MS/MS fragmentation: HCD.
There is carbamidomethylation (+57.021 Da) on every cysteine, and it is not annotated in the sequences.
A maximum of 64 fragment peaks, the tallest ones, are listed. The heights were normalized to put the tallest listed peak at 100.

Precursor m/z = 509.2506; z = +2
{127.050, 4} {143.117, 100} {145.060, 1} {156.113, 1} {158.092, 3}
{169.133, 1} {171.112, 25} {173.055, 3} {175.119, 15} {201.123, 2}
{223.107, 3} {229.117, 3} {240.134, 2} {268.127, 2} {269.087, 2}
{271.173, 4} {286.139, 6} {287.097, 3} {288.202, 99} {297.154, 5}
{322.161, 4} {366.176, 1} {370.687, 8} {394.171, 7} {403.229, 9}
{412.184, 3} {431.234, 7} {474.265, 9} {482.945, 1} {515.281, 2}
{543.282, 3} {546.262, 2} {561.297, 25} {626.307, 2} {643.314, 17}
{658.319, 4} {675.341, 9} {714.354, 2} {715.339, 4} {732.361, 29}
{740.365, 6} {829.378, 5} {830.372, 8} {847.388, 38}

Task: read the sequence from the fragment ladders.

The precursor at m/z 509.2506 with charge 2+ has a neutral mass of 1016.487 Da.

y series | from C-terminus | start H2O + H+ (19.018):
y1 175.119: +156.101 = R
y2 288.202: +113.083 = L/I
y3 403.229: +115.027 = D
y4 474.265: +71.036 = A
y5 561.297: +87.032 = S
y6 675.341: +114.044 = N
y7 732.361: +57.020 = G
y8 847.388: +115.027 = D
From the last y ion to the whole peptide (MH+): 170.11 = maybe A + V, or G + L/I; order not shown

b fragments, read from the N-terminus, starting with one proton (1.007):
b2 171.112: +170.105 = maybe A + V, or G + L/I; order not shown
b3 286.139: +115.027 = D

The steps fix [gap 170.105]DGNSADLR, where a mass stands for residues that they leave open. Leu and Ile weigh the same, so both are written L.

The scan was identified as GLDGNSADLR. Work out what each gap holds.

- GL: calculated 170.106, observed 170.105
The whole peptide comes to 1016.489 Da, against 1016.487 measured.

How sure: 99%
Fragment matches: 143.12 [a2+]; 145.06 [int. DG-CO]; 158.09 [y1-NH3+]; 171.11 [b2+]; 173.06 [int. DG]; 175.12 [y1+]; 201.12 [int. LD-CO]; 229.12 [int. LD]; 268.13 [b3-H2O+]; 271.17 [y2-NH3+]; 286.14 [b3+]; 287.10 [int. DGN]; 288.20 [y2+]; 403.23 [y3+]; 474.27 [y4+]; 543.28 [y5-H2O+]; 561.30 [y5+]; 658.32 [y6-NH3+]; 675.34 [y6+]; 714.35 [y7-H2O+]; 715.34 [y7-NH3+]; 732.36 [y7+]; 829.38 [y8-H2O+]; 847.39 [y8+]